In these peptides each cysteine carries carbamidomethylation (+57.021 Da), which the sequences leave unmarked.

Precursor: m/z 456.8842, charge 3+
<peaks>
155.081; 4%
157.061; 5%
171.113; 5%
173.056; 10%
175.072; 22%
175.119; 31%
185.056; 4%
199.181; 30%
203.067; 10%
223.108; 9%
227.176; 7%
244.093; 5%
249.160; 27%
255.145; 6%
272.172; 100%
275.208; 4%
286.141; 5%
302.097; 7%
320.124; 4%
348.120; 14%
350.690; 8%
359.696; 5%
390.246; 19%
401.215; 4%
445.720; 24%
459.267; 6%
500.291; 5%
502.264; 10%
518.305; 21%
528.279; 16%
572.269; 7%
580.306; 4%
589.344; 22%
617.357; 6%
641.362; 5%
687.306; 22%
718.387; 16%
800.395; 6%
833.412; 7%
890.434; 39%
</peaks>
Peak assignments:
| m/z | ion |
|---|---|
| 890.43 | y_8 |
| 175.12 | y_1 |
| 445.72 | y_8++ |
| 175.07 | a_2 |
| 589.34 | y_5 |
| 518.31 | y_4 |
| 390.25 | y_3 |
| 718.39 | y_6 |
| 348.12 | b_3-H2O |
| 173.06 | int. GD |
| 203.07 | b_2 |
| 502.26 | y_9++ |
| 350.69 | y_6-H2O++ |
| 302.10 | int. GDE |
| 833.41 | y_7 |
| 500.29 | y_4-H2O |
| 359.70 | y_6++ |
| 171.11 | int. IG |
| 286.14 | int. IGD |
| 185.06 | b_2-H2O |
Assignment: DSYIGDEAQSKR
How sure: 0.99
Next best: none close
Modified residues: none | Elemental formula: C56H89N17O23 | Calculated monoisotopic mass: 1367.6317 Da | Explained intensity: 50% | Cleavages seen: 9 of 11 | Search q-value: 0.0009

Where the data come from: Cleavage enzyme: trypsin. These spectra were measured on Q Exactive.